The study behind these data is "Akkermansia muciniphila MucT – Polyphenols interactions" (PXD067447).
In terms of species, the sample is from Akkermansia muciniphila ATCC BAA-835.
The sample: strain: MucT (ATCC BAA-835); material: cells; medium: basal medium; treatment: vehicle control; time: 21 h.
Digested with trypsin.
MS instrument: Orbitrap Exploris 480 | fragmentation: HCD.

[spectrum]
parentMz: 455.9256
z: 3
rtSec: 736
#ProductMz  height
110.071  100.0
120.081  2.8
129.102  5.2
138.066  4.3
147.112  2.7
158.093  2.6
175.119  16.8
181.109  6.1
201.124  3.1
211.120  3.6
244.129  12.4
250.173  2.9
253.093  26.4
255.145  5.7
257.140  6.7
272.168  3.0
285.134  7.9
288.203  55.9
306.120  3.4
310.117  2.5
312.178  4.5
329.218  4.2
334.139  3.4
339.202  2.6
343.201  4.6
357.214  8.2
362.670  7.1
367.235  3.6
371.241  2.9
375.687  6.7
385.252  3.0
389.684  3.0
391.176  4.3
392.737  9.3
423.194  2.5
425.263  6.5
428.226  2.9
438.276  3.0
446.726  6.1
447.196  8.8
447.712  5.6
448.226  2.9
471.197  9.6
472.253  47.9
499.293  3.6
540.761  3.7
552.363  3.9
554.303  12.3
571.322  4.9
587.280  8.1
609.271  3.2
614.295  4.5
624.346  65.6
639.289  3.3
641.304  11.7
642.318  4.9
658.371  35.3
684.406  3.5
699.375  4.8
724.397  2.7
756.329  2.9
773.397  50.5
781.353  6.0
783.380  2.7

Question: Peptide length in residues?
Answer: It contains 11 residues.

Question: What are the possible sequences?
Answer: RKEIDGLEIHR, near certain

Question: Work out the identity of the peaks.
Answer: 110.071: immonium H; 158.093: y1-NH3; 175.119: y1; 312.178: y2; 425.263: y3; 554.303: y4; 624.346: b5-H2O; 699.375: b6; 724.397: y6
Apparently also in the isolation window: HFADIGHDPAER, 3+, precursor 455.55. Ions: 285.134: b2; 471.197: b4; 472.253: y4; 587.280: y5; 641.304: b6; 781.353: y7